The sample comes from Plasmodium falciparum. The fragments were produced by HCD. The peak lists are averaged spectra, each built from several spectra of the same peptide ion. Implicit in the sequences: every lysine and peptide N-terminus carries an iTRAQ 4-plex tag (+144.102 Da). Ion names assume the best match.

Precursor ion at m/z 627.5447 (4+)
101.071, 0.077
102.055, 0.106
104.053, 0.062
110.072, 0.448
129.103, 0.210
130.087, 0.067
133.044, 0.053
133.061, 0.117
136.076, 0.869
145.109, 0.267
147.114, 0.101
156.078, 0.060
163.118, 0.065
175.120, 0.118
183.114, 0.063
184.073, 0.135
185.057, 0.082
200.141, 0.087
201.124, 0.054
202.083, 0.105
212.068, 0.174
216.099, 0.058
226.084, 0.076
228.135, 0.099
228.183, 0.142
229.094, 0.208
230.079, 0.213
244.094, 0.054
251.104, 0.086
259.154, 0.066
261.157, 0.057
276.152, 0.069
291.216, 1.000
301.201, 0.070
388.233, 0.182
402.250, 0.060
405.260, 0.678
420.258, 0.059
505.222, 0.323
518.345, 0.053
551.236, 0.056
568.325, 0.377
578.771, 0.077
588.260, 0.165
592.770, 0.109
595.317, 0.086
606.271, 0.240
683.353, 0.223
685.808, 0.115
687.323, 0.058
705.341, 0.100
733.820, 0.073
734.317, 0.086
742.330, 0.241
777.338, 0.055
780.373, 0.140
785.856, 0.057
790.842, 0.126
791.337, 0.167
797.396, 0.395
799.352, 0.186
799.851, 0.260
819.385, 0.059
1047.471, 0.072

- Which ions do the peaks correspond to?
  y1 +K (291.216), y2 +N (405.260), y3 +Y (568.325), y4 +D (683.353), y5 +N (797.396), b1 +M (276.152), b3 +ND (505.222), b4 +T (606.271), b5 +V (705.341), b6 +N (819.385), b8 +NN (1047.471), b9^2+ +H (592.770), b12^2+ +ANN (742.330), b13^2+ +N (799.352), y2-NH3 (388.233), y5-NH3 (780.373), b4-H2O (588.260), b5-H2O (687.323), b12-NH3^2+ (733.820), b13-NH3^2+ (790.842), int TV-H2O (183.114), int NI-CO (200.141), int TV (201.124), int ND-CO (202.083), int NI (228.135), int NN (229.094), int ND (230.079), Imm-M (104.053), Imm-H (110.072), Imm-Y (136.076), cleaved tag (145.109), b12-NH3^2+ M+1 (734.317), b13-NH3^2+ M+1 (791.337), b13^2+ M+1 (799.851)

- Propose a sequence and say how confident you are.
  MNDTVNNNHANNNINDYNK (confidence 99%)

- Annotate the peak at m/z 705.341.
  m/z 705.341 is assigned as b5, that is, the first 5 residues (MNDTV), charge 1+.